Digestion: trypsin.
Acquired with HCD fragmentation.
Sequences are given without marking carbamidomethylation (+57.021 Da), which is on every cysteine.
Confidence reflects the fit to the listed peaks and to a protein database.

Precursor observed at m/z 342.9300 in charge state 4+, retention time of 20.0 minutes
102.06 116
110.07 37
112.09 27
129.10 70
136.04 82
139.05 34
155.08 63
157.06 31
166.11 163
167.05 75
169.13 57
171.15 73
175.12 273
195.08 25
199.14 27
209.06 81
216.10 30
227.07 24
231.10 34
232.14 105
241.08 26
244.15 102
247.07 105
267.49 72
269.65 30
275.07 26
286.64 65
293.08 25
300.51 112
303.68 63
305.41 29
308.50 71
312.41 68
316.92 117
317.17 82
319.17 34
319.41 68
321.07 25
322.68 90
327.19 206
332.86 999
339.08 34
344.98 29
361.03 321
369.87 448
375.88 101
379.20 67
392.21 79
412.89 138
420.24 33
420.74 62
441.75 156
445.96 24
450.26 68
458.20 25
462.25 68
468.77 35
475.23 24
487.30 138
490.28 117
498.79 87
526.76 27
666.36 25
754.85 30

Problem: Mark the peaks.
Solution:
y1 +R	175.12
y2++ +R	166.11
y5++ +SPE	322.68
y6+++ +R	267.49
y7++ +V	450.26
y7+++	300.51
y8++ +P	498.79
y8+++	332.86
y9+++ +E	375.88
y6-NH3++	392.21
y7-NH3++	441.75
y8-NH3++	490.28
b2-NH3	227.07
a2	216.10
PVRSPE internal	666.36
imm. E	102.06
imm. R-NH3	112.09

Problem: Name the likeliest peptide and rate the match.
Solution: NEEPVRSPERR (99%)